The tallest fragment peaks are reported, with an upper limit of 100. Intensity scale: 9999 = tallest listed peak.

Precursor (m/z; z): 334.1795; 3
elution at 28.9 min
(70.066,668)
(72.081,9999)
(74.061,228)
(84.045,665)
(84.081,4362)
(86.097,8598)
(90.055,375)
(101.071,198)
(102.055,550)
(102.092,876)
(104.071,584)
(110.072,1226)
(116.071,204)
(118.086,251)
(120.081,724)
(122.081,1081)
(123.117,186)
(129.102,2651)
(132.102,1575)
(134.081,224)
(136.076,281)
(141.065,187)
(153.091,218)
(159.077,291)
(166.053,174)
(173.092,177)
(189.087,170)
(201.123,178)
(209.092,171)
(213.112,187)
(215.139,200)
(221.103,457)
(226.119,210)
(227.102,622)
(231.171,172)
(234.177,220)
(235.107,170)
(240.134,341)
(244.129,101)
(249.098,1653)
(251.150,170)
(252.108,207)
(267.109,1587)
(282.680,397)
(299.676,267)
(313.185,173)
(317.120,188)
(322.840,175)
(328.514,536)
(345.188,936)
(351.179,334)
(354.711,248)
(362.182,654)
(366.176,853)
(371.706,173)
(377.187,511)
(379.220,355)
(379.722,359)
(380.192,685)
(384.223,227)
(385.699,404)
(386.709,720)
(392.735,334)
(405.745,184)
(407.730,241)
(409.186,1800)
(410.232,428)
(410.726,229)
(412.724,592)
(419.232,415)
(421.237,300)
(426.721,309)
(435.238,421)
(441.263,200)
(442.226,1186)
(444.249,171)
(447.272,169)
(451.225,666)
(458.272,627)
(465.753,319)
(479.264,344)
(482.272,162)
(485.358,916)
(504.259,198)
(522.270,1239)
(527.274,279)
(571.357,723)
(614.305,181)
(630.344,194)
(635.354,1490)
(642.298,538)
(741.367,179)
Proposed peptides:
* VEHLISRM(ox) 0.99
Theoretical neutral mass: 999.5172 Da; Bonds covered: 5 of 7; Taxon: Homo sapiens; Neutral mass: 999.517 Da
Fragment matches: 166.053 y1, 409.186 y3, 522.270 y4, 635.354 y5, 386.709 y6^2+, 366.176 b3, 479.264 b4, 240.134 b4^2+, 345.188 y3-CH4SO, 458.272 y4-CH4SO, 504.259 y4-H2O, 571.357 y5-CH4SO, 354.711 y6-CH4SO^2+, 442.226 y7-H2O^2+, 201.123 a2, 249.098 int EH-H2O, 251.150 int HL, 267.109 int EH, 362.182 int EHL-H2O, 380.192 int EHL, 72.081 imm(V), 84.045 imm(E-H2O), 86.097 imm(L/I), 102.055 imm(E), 110.072 imm(H)

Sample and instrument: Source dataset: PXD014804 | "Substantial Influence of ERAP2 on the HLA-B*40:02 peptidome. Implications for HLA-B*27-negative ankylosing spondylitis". Organism: Homo sapiens. The sample: strain: HMy2.C1R transfected with HLA-B*40:02; material: B lymphoblastoid cells; extract: HLA class I-bound peptides (W6/32 immunoaffinity, acid elution). Keep in mind that nobody digested this sample with a protease before measuring it. The mass spectrometer used was Q Exactive, with HCD as the fragmentation method.